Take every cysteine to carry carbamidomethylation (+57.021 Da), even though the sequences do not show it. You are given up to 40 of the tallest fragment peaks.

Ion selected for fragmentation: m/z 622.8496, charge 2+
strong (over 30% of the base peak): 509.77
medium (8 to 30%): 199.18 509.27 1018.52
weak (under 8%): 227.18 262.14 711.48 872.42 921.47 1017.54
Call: LIPGLNN[Deamidated]LFDK - uncertain / LIPGLN[Deamidated]NLFDK - uncertain
The site of the modification is ambiguous.
Ions assigned for the first candidate: 199.18 -> a2+; 227.18 -> b2+; 262.14 -> y2+; 509.77 -> y9++; 921.47 -> y8+; 1018.52 -> y9+

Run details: Sample origin: Homo sapiens. The protease here was trypsin. The method of fragmentation was HCD.